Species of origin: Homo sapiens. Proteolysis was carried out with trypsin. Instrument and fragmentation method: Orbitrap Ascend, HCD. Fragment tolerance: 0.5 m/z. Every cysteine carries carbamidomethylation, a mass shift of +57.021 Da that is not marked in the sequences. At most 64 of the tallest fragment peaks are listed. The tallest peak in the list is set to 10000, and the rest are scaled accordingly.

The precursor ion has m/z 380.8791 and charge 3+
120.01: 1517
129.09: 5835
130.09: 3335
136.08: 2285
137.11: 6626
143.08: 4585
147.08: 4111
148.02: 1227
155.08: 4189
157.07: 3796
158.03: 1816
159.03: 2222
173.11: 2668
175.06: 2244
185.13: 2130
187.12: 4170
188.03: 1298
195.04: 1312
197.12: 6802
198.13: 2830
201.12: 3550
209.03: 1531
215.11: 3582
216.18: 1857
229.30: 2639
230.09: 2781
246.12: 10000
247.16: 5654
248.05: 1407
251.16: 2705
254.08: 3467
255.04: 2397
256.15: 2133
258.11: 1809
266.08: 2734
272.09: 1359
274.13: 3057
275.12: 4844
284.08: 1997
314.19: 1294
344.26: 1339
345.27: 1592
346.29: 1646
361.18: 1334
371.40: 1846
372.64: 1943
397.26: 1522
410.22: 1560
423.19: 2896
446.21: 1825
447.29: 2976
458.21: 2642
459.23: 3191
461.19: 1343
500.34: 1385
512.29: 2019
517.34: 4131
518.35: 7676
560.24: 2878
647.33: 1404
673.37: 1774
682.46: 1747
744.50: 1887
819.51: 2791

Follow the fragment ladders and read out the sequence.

With a charge of 3+, the precursor at m/z 380.8791 amounts to 1139.615 Da as a neutral molecule.

We read the y series from the C-terminus, starting from water plus a proton (19.018):
y ion 155.08: +136.06 = a gap that this step does not resolve
y ion 284.08: +129.00 = E
y ion 397.26: +113.18 = L/I
y ion 512.29: +115.03 = D
y ion 682.46: +170.17 = a mass that would fit A + V, or G + L/I
y ion 819.51: +137.05 = H
Last y ion to MH+: 321.11 = a gap that this step does not resolve

b-ion series, N-terminus onward, starting at 1.007 (a proton):
b2 185.13: +184.12 = a mass that would fit A + L/I, or P + S
b4 459.23: +274.10 = a mass that would fit C(+57.02) + N, or H + H
b ion 744.50: +285.27 = a mass that would fit E + R, or V + W
From the last b ion up to MH+ less water: 378.11 = a gap that this step does not resolve

From b 185.13, y 819.51 and the neutral mass: 136.99 = H

What the steps support is {184.12}HH{170.17}DLE{136.06}; they leave the rest open. Mass does not tell L from I, so L stands for either.

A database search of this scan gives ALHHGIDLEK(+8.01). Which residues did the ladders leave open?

The gap of 184.12 is AL, calculated 184.121.
The gap of 170.17 is GI, calculated 170.106.
The gap of 136.06 is K(+8.01), calculated 136.109.
Its calculated mass is 1139.618 Da, and the precursor gives 1139.615.

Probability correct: 99%
Identified fragments: 155.08 y1, 284.08 y2, 397.26 y3, 512.29 y4, 682.46 y6, 819.51 y7, 410.22 y7^2, 274.13 y7^3, 185.13 b2, 459.23 b4, 230.09 b4^2, 744.50 b7, 372.64 b7^2, 137.11 y1-18, 157.07 a2